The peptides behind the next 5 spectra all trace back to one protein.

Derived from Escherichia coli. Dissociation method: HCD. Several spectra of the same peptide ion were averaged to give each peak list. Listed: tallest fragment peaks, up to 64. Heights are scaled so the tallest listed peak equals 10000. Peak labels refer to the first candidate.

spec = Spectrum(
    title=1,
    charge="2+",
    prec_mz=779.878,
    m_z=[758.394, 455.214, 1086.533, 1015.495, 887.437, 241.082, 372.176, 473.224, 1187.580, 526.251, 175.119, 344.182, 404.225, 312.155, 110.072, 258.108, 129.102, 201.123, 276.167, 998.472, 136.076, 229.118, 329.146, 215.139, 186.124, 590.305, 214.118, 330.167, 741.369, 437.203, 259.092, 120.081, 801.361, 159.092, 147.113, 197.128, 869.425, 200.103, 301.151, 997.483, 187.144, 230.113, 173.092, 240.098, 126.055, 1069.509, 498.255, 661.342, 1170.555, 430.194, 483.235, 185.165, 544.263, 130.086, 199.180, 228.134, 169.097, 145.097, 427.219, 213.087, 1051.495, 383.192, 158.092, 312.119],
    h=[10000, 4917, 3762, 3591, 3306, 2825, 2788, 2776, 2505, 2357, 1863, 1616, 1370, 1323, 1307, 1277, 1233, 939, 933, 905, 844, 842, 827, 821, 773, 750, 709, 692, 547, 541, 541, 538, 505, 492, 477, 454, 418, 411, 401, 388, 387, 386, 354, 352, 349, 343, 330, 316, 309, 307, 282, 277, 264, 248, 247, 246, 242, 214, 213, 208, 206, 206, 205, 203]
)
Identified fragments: 145.097 internal TA-CO | 158.092 y1-NH3 | 159.092 imm. W | 169.097 internal PA | 173.092 internal TA | 175.119 y1 | 187.144 internal LT-CO | 197.128 internal LT-H2O | 200.103 internal AQ | 201.123 internal DL-CO | 215.139 internal LT | 229.118 internal DL | 230.113 internal QT | 240.098 internal QE-H2O | 241.082 b2-H2O | 258.108 internal QE | 259.092 b2 | 276.167 y2 | 301.151 internal TAQ | 312.155 internal DLT-H2O | 329.146 internal AQE | 330.167 internal DLT | 344.182 a3 | 372.176 b3 | 404.225 y3 | 430.194 internal TAQE | 455.214 b4-H2O | 473.224 b4 | 483.235 internal PAWQ | 526.251 b5-H2O | 544.263 b5 | 590.305 y4 | 661.342 y5 | 741.369 y6-NH3 | 758.394 y6 | 801.361 b7 | 869.425 y7-H2O | 887.437 y7 | 997.483 y8-H2O | 998.472 y8-NH3 | 1015.495 y8 | 1069.509 y9-NH3 | 1086.533 y9 | 1170.555 y10-NH3 | 1187.580 y10
Proposed peptides:
1. [Acetyl]-TDLTAQEPAWQTR: 0.99

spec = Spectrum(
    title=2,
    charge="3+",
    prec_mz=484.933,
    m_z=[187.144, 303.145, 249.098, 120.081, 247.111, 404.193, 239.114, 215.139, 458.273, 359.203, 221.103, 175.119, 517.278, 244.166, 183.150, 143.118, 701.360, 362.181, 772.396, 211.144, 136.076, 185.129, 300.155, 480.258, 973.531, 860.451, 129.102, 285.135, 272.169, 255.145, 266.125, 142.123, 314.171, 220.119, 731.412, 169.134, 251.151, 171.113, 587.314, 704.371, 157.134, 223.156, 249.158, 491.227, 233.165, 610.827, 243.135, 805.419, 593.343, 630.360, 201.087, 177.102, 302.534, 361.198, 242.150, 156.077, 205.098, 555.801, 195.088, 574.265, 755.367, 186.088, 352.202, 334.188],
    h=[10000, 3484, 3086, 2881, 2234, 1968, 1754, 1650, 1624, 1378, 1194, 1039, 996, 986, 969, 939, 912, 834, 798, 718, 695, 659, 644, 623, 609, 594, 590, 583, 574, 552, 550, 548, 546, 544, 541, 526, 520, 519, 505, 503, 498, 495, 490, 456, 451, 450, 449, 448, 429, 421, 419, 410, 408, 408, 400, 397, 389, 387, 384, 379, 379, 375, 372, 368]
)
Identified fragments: 120.081 imm. F | 187.144 a2 | 215.139 b2 | 221.103 internal TH-H2O | 223.156 internal HI-CO | 239.114 internal TH | 242.150 internal LQ | 243.135 internal IE | 251.151 internal HI | 266.125 internal QH | 285.135 y2-H2O | 303.145 y2 | 334.188 internal ITH-H2O | 352.202 internal ITH | 404.193 y3 | 480.258 b4 | 517.278 y4 | 555.801 y9++ | 593.343 b5 | 610.827 y10-H2O++ | 630.360 y5 | 704.371 b6-H2O | 731.412 y6 | 805.419 b7-H2O | 860.451 y7 | 973.531 y8
Proposed peptides:
1. TLQHIETLITHF: 0.99

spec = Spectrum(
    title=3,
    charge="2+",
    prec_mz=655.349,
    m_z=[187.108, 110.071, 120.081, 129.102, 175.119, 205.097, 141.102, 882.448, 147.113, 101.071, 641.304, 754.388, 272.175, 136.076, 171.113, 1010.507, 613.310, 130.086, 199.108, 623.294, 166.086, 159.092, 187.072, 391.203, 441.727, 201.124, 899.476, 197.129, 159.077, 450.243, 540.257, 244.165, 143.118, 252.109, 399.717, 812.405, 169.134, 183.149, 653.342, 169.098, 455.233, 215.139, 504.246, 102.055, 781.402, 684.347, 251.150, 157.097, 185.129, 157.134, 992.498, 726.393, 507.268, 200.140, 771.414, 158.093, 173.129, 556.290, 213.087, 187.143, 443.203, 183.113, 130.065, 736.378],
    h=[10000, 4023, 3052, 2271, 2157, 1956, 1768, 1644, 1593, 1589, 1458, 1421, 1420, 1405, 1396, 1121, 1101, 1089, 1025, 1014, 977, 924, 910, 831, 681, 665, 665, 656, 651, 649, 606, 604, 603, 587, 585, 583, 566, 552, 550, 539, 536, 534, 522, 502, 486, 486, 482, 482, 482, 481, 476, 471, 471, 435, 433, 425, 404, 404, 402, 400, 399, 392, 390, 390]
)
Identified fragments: 101.071 imm. Q | 110.071 imm. H | 120.081 imm. F | 169.098 y2-H2O | 171.113 a2 | 187.108 y2 | 199.108 b2 | 251.150 internal HL | 441.727 b8++ | 443.203 internal SFAH | 450.243 internal AHLQ | 504.246 b5 | 507.268 internal HLQQ | 540.257 internal PSFAH | 613.310 a6 | 623.294 b6-H2O | 641.304 b6 | 653.342 internal PSFAHL | 726.393 a7 | 736.378 b7-H2O | 754.388 b7 | 882.448 b8 | 992.498 b9-H2O | 1010.507 b9
Proposed peptides:
1. TPSFAHLQQIPA: 0.99

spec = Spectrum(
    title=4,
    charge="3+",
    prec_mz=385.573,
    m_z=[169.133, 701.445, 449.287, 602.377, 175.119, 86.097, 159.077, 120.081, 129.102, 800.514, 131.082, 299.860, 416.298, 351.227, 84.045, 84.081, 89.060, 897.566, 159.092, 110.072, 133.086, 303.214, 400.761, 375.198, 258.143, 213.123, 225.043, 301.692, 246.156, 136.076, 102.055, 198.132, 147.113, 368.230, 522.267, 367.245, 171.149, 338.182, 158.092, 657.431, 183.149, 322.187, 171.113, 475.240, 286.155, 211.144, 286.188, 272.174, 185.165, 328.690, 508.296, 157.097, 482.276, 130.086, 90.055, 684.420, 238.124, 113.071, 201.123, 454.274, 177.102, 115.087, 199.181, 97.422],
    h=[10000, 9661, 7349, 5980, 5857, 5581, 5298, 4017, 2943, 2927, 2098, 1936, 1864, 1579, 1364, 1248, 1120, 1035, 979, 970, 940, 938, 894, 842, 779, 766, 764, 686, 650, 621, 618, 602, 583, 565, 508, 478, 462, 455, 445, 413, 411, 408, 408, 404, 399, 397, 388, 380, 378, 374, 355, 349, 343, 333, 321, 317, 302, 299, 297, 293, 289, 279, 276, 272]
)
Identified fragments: 84.081 imm. K-NH3 | 86.097 imm. L/I | 129.102 internal GV-CO | 131.082 a2 | 157.097 internal GV | 158.092 y1-NH3 | 159.077 b2 | 159.092 imm. W | 175.119 y1 | 258.143 b3 | 286.155 internal VW | 286.188 y2-NH3 | 299.860 y7+++ | 301.692 y4++ | 303.214 y2 | 351.227 y5++ | 400.761 y6++ | 416.298 y3 | 449.287 y7++ | 482.276 internal PVVW | 602.377 y4 | 684.420 y5-NH3 | 701.445 y5 | 800.514 y6 | 897.566 y7
Proposed peptides:
1. TGVPVVWIKR: 0.99

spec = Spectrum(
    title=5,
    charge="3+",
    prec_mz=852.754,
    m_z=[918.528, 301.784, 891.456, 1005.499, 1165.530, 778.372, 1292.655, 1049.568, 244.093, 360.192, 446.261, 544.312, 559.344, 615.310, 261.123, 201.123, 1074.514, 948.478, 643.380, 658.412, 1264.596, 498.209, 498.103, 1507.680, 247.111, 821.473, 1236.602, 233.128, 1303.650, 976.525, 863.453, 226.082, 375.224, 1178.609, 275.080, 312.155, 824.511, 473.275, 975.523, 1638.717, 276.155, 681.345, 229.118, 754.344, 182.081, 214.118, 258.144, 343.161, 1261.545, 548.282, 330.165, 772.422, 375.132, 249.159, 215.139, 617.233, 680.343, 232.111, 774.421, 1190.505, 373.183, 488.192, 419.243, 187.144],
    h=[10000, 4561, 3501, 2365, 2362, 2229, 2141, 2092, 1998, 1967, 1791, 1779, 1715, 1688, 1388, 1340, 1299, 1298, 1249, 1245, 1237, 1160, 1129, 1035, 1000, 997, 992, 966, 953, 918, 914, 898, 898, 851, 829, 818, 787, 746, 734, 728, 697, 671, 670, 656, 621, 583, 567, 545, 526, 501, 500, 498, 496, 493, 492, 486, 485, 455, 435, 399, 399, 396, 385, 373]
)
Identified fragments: 201.123 internal VE-CO | 214.118 internal VN | 226.082 internal NE-H2O | 229.118 internal VE | 233.128 internal PY-CO | 244.093 internal NE | 258.144 y2-H2O | 261.123 internal PY | 275.080 internal GGC[Carbamidomethyl] | 276.155 y2 | 343.161 internal VNE | 360.192 internal PYV | 373.183 b3 | 375.132 internal NEM | 375.224 y3 | 446.261 y4 | 473.275 internal PYVL | 544.312 internal PYVLA | 559.344 y5 | 615.310 b5 | 643.380 internal PYVLAV | 658.412 y6 | 754.344 b13++ | 778.372 b6 | 821.473 y7 | 863.453 a7 | 891.456 b7 | 918.528 y8 | 948.478 b8 | 1005.499 b9 | 1049.568 y9 | 1165.530 b10 | 1178.609 y10 | 1236.602 a11 | 1264.596 b11 | 1292.655 y11 | 1507.680 b13 | 1638.717 b14
Proposed peptides:
1. TDRIEYLGGC[Carbamidomethyl]VNEMPYVLAVEK: 0.99

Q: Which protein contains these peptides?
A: NADH-quinone oxidoreductase subunit C/D (nuoC, P33599).

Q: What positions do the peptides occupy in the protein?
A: TDLTAQEPAWQTR (2-14), TGVPVVWIKR (41-50), TDRIEYLGGCVNEMPYVLAVEK (268-289), TLQHIETLITHF (504-515), TPSFAHLQQIPA (559-570).

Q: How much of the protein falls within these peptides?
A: Of 596 residues, they cover 69 (12%).